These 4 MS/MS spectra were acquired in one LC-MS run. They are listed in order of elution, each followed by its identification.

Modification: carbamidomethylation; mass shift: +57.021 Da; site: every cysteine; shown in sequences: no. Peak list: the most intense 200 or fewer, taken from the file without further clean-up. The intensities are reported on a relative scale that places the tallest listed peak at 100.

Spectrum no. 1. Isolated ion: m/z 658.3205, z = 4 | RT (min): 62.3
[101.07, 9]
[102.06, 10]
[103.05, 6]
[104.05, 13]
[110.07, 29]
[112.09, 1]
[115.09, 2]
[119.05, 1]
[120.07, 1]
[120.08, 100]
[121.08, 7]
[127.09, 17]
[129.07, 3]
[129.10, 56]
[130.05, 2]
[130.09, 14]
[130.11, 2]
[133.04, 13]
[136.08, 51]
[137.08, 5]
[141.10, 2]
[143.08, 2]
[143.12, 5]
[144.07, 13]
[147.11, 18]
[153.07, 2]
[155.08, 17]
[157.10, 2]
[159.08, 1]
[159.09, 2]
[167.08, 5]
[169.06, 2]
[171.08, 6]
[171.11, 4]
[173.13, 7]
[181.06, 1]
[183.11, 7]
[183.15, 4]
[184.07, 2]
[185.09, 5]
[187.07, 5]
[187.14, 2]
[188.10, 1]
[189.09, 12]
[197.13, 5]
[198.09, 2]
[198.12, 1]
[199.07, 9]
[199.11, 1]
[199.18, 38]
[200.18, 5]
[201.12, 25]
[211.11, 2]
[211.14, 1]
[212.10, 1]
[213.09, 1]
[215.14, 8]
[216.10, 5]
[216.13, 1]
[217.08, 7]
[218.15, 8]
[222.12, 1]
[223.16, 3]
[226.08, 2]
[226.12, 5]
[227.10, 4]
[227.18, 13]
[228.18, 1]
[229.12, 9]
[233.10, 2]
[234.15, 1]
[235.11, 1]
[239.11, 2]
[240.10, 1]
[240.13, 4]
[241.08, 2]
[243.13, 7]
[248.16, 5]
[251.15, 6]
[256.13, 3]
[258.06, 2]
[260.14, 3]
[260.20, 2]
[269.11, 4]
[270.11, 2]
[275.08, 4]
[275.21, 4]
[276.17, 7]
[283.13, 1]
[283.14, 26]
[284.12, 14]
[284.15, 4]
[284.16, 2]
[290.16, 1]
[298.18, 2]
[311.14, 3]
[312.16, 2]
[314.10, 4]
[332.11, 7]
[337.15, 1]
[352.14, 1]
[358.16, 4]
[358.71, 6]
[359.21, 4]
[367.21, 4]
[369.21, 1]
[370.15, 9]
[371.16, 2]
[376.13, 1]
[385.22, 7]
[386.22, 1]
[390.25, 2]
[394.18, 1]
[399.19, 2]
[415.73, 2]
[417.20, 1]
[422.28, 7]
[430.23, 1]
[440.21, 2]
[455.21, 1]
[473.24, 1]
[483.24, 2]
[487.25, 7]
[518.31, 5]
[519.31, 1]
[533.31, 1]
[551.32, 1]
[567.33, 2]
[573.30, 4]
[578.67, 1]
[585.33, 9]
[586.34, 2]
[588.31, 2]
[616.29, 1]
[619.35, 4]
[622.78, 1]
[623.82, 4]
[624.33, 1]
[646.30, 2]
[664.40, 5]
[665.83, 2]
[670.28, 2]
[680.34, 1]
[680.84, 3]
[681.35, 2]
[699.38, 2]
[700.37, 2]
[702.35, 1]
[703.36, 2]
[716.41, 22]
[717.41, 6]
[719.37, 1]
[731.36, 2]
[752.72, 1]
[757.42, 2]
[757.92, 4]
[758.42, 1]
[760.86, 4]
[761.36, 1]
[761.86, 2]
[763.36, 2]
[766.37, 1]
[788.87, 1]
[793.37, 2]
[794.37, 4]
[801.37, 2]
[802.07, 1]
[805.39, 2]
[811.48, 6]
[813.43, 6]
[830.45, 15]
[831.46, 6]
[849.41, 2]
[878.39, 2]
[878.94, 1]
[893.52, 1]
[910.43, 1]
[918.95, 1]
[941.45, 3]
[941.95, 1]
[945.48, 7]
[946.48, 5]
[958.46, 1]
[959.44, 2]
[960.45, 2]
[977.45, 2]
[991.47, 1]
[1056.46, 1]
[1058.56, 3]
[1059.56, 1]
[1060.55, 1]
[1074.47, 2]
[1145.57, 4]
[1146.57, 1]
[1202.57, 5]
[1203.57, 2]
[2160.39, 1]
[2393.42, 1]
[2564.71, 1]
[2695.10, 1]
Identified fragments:
m/z 147.11: y1
m/z 234.15: y2
m/z 390.25: y3
m/z 518.31: y4
m/z 619.35: y5
m/z 716.41: y6
m/z 358.71: y6^2+
m/z 830.45: y7
m/z 415.73: y7^2+
m/z 945.48: y8
m/z 473.24: y8^2+
m/z 1058.56: y9
m/z 573.30: y10^2+
m/z 623.82: y11^2+
m/z 680.84: y12^2+
m/z 760.86: y13^2+
m/z 311.14: b2
m/z 793.37: b6
m/z 129.10: y1-18
m/z 130.09: y1-17
m/z 216.13: y2-18
m/z 699.38: y6-17
m/z 813.43: y7-17
m/z 394.18: b3-18
m/z 977.45: b8-18
m/z 283.14: a2
m/z 352.14: int. TMH-18
m/z 370.15: int. TMH
m/z 376.13: int. CNT
m/z 417.20: int. TSLD
m/z 440.21: int. LDNP
m/z 483.24: int. TMHL
m/z 101.07: imm. Q
m/z 104.05: imm. M
m/z 110.07: imm. H
m/z 112.09: imm. R-17
m/z 120.08: imm. F
m/z 133.04: imm. C(cam)
m/z 136.08: imm. Y
m/z 121.08: imm. F isotope
m/z 130.11: y1-18 isotope
m/z 137.08: imm. Y isotope
m/z 284.15: a2 isotope
m/z 359.21: y6^2+ isotope
m/z 371.16: int. TMH isotope
m/z 519.31: y4 isotope
m/z 624.33: y11^2+ isotope
m/z 681.35: y12^2+ isotope
m/z 717.41: y6 isotope
m/z 761.36: y13^2+ isotope
m/z 794.37: b6 isotope
m/z 831.46: y7 isotope
m/z 1059.56: y9 isotope
Shortlist:
#1 FYTMHLTTLCNTSLDNPTQRSK isolated at M+2 | 99%
Share of listed intensity explained: 47%
Bond coverage: 15 of 21
Neutral mass: 2629.253 Da (M+2 peak)

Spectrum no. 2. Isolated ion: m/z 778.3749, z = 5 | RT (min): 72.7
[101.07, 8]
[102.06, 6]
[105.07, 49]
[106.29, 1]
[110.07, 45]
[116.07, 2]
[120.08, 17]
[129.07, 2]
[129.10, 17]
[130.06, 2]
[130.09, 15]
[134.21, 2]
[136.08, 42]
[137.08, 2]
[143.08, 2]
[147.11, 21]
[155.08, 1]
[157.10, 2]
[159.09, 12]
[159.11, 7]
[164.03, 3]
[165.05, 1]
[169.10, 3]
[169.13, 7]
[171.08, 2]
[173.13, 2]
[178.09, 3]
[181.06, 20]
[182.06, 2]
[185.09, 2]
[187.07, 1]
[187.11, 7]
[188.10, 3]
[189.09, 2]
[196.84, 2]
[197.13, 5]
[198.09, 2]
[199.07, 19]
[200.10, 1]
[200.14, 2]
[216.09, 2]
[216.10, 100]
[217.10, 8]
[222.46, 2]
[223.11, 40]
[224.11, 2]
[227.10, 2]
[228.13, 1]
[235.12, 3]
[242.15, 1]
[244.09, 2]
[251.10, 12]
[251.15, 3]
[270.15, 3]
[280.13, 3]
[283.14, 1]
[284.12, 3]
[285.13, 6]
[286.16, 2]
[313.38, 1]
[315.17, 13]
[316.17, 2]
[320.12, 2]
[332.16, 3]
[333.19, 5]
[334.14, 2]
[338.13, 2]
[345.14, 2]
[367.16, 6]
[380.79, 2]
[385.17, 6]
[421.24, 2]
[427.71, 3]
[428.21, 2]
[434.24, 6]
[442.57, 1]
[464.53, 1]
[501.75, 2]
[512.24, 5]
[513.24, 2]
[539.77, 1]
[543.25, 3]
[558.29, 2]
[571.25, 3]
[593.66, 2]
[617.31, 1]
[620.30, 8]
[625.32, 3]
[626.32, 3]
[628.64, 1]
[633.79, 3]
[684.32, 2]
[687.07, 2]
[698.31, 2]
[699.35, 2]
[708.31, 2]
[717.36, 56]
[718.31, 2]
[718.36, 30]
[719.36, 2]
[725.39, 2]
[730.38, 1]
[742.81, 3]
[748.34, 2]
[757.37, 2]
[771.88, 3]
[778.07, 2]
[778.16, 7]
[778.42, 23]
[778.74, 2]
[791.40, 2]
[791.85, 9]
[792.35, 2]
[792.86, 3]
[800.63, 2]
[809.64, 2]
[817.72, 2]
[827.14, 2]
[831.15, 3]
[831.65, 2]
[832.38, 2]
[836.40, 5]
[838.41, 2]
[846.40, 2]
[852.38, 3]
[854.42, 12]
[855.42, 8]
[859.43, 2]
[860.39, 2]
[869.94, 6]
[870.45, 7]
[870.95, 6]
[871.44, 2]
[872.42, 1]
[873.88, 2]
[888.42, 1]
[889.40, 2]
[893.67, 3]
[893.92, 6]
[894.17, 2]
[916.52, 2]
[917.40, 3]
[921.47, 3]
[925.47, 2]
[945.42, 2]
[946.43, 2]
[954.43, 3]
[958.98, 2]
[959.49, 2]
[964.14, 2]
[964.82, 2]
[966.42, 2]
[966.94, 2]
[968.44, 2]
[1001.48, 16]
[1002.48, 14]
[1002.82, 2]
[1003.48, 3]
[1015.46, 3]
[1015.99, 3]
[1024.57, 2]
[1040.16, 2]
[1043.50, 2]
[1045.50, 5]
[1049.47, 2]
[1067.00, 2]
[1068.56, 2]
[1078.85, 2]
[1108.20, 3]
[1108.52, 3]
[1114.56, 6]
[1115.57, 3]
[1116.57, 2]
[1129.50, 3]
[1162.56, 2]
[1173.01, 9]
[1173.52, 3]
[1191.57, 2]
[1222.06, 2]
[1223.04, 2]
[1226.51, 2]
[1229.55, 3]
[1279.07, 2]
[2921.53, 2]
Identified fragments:
m/z 147.11: y1
m/z 333.19: y2
m/z 434.24: y3
m/z 620.30: y5
m/z 717.36: y6
m/z 854.42: y7
m/z 427.71: y7^2+
m/z 1001.48: y8
m/z 1114.56: y9
m/z 771.88: y13^2+
m/z 869.94: y15^2+
m/z 216.10: b2
m/z 315.17: b3
m/z 1108.20: b30^3+
m/z 129.10: y1-18
m/z 130.09: y1-17
m/z 699.35: y6-18
m/z 836.40: y7-18
m/z 198.09: b2-18
m/z 199.07: b2-17
m/z 385.17: b4-17
m/z 188.10: a2
m/z 155.08: int. PG
m/z 159.11: int. VS-28
m/z 169.10: int. VS-18
m/z 169.13: int. VP-28
m/z 171.08: int. ST-18
m/z 187.07: int. EG
m/z 187.11: int. VS
m/z 189.09: int. ST
m/z 197.13: int. VP
m/z 200.14: int. QV-28
m/z 223.11: int. SY-28
m/z 228.13: int. QV
m/z 235.12: int. HP
m/z 244.09: int. QD
m/z 251.10: int. SY
m/z 284.12: int. PGE
m/z 285.13: int. FH
m/z 320.12: int. SYS-18
m/z 338.13: int. SYS
m/z 345.14: int. TQD
m/z 512.24: int. PVEGE
m/z 571.25: int. PGETW
m/z 625.32: int. PVEGEL
m/z 101.07: imm. Q
m/z 102.06: imm. E
m/z 110.07: imm. H
m/z 120.08: imm. F
m/z 136.08: imm. Y
m/z 159.09: imm. W
m/z 137.08: imm. Y isotope
m/z 217.10: b2 isotope
m/z 224.11: int. SY-28 isotope
m/z 316.17: b3 isotope
m/z 428.21: y7^2+ isotope
m/z 513.24: int. PVEGE isotope
m/z 626.32: int. PVEGEL isotope
m/z 718.36: y6 isotope
m/z 719.36: y6 2nd isotope
m/z 855.42: y7 isotope
m/z 870.45: y15^2+ isotope
m/z 870.95: y15^2+ 2nd isotope
m/z 871.44: y15^2+ 3rd isotope
m/z 1002.48: y8 isotope
m/z 1003.48: y8 2nd isotope
m/z 1108.52: b30^3+ isotope
m/z 1115.57: y9 isotope
m/z 1116.57: y9 2nd isotope
Shortlist:
#1 SQVSYSTQDNTAHGHRDYVPVEGELLFHPGETWK isolated at M+3 | 90%
Share of listed intensity explained: 66%
Bond coverage: 13 of 33
Neutral mass: 3886.838 Da (M+3 peak)

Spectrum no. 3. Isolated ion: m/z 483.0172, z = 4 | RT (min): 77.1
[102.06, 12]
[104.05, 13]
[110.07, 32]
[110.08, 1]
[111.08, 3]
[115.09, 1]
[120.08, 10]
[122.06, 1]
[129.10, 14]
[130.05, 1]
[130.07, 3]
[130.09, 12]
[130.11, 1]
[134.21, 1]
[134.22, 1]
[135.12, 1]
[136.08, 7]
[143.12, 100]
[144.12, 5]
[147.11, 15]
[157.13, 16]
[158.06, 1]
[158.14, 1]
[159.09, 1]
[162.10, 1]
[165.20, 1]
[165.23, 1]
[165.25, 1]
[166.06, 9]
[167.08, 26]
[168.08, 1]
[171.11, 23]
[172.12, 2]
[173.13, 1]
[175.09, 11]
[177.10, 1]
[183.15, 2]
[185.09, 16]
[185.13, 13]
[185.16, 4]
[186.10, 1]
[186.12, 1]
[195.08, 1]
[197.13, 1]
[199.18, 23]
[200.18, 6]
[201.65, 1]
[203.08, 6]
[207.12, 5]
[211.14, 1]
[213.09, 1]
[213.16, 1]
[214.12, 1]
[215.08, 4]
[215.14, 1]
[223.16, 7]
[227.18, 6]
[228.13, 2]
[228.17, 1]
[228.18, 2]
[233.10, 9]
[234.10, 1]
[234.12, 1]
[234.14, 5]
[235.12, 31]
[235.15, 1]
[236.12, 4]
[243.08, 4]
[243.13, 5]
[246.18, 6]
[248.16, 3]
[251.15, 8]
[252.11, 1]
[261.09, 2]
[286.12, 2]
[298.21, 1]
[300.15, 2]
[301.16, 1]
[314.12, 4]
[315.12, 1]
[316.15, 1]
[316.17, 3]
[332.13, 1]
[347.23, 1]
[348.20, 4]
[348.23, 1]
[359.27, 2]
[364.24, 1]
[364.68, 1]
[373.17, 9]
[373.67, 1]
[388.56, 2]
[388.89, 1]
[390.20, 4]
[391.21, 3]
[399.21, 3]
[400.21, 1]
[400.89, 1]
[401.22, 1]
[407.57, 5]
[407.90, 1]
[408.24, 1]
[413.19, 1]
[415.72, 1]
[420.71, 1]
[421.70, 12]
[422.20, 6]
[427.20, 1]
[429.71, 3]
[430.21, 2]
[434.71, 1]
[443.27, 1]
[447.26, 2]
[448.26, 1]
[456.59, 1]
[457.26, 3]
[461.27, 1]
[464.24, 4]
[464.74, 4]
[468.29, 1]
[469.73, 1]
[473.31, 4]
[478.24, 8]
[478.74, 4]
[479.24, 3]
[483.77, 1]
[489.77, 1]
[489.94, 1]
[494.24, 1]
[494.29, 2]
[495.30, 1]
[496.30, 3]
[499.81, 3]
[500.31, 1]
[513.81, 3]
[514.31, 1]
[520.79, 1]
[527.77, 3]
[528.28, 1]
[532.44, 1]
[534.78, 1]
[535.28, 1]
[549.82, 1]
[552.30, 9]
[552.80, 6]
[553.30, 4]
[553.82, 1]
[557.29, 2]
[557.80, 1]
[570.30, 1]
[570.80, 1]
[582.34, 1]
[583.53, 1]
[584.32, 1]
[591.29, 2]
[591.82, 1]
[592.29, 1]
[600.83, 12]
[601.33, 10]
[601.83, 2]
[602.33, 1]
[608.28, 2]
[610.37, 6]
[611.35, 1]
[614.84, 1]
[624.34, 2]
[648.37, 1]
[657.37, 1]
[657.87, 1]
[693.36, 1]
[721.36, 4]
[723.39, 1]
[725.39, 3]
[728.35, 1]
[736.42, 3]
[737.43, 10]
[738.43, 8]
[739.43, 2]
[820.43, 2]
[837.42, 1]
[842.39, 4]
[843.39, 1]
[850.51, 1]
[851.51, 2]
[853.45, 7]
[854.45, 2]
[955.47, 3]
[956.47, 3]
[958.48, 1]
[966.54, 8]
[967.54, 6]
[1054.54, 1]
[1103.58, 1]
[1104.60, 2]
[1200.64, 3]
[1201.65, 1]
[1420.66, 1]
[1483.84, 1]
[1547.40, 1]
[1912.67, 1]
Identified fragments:
m/z 147.11: y1
m/z 246.18: y2
m/z 359.27: y3
m/z 473.31: y4
m/z 610.37: y5
m/z 725.39: y6
m/z 853.45: y7
m/z 966.54: y8
m/z 552.30: y9^2+
m/z 1200.64: y10
m/z 600.83: y10^2+
m/z 400.89: y10^3+
m/z 657.37: y11^2+
m/z 624.34: y16^3+
m/z 171.11: b2
m/z 300.15: b3
m/z 129.10: y1-18
m/z 130.09: y1-17
m/z 228.17: y2-18
m/z 591.82: y10-18^2+
m/z 648.37: y11-18^2+
m/z 143.12: a2
m/z 298.21: int. ALL
m/z 314.12: int. EMA-18
m/z 316.17: int. MAL
m/z 332.13: int. EMA
m/z 348.20: int. LPH
m/z 494.24: int. HLQD
m/z 591.29: int. PHLQD
m/z 728.35: int. PHLQDH
m/z 102.06: imm. E
m/z 104.05: imm. M
m/z 110.07: imm. H
m/z 111.08: imm. H isotope
m/z 144.12: a2 isotope
m/z 172.12: b2 isotope
m/z 315.12: int. EMA-18 isotope
m/z 401.22: y10^3+ isotope
m/z 552.80: y9^2+ isotope
m/z 553.30: y9^2+ 2nd isotope
m/z 601.33: y10^2+ isotope
m/z 601.83: y10^2+ 2nd isotope
m/z 657.87: y11^2+ isotope
m/z 854.45: y7 isotope
m/z 967.54: y8 isotope
m/z 1201.65: y10 isotope
Shortlist:
#1 GLEMALLPHLQDHNLVK isolated at M+1 | 99%
Share of listed intensity explained: 43%
Bond coverage: 14 of 16
Neutral mass: 1928.040 Da (M+1 peak)

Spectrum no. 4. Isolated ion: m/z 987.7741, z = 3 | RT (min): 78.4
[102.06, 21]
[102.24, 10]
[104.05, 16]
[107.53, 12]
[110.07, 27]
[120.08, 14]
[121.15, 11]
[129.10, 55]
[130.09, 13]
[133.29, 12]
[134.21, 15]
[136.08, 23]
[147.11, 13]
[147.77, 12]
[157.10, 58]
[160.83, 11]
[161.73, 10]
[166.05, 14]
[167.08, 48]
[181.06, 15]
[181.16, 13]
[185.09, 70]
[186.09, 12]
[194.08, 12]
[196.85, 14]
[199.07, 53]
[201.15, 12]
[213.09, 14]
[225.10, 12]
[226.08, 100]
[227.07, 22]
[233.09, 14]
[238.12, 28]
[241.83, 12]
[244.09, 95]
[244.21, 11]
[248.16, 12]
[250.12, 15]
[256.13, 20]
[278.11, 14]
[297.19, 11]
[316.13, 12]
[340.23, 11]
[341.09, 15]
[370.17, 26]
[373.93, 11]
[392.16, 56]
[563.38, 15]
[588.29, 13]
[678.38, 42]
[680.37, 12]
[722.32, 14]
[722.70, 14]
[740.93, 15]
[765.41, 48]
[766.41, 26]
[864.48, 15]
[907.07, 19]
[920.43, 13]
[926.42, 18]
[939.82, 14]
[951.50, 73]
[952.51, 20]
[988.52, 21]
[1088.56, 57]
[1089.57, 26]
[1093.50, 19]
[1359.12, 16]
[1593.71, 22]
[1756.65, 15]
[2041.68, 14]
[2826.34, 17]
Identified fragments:
m/z 147.11: y1
m/z 678.38: y5
m/z 765.41: y6
m/z 864.48: y7
m/z 951.50: y8
m/z 1088.56: y9
m/z 926.42: y15^2+
m/z 1359.12: y23^2+
m/z 244.09: b2
m/z 129.10: y1-18
m/z 130.09: y1-17
m/z 226.08: b2-18
m/z 227.07: b2-17
m/z 102.06: a1
m/z 238.12: int. PSA-18
m/z 256.13: int. PSA
m/z 370.17: int. NPSA
m/z 104.05: imm. M
m/z 110.07: imm. H
m/z 120.08: imm. F
m/z 136.08: imm. Y
m/z 766.41: y6 isotope
m/z 952.51: y8 isotope
m/z 1089.57: y9 isotope
Shortlist:
#1 ENPSANYTTMMKEEMDHSVSPFMRK isolated at M+1 | 90%
Share of listed intensity explained: 48%
Bond coverage: 8 of 24
Neutral mass: 2960.300 Da (M+1 peak)

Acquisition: Sample source (organism): Mus musculus. Sample details: fraction: SAX fraction pH 3. Digestion of the proteins employed trypsin. MS2 fragmentation method: HCD.